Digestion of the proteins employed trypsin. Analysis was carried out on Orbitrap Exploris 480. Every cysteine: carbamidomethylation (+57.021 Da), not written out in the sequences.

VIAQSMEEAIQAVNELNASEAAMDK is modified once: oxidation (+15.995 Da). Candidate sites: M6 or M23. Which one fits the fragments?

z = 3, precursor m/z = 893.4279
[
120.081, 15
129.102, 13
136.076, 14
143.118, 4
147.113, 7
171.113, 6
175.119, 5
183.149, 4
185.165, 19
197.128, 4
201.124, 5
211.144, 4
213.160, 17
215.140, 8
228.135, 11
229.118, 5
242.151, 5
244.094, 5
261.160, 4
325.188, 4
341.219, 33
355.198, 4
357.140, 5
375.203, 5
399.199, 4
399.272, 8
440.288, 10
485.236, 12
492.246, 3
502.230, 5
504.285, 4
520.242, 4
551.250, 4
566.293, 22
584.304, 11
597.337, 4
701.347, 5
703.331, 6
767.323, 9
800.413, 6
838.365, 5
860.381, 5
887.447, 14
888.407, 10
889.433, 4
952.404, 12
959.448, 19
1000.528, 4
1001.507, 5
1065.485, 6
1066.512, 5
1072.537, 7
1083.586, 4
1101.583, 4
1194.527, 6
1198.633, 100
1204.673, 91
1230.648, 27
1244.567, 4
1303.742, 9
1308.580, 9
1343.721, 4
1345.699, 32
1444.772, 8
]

With the modification on M23 there is a fit to b8 at 888.407, y9 at 952.404 and b9 at 959.448; with it on M6 there is not. M23 is the modified position, so the peptide reads VIAQSMEEAIQAVNELNASEAAM(ox)DK.

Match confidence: 98%
Peak annotations:
  147.113 y1
  551.250 y5
  767.323 y7
  838.365 y8
  952.404 y9
  1065.485 y10
  1194.527 y11
  1308.580 y12
  213.160 b2
  888.407 b8
  959.448 b9
  1072.537 b10
  129.102 y1-H2O
  1244.567 y12-CH4SO
  185.165 a2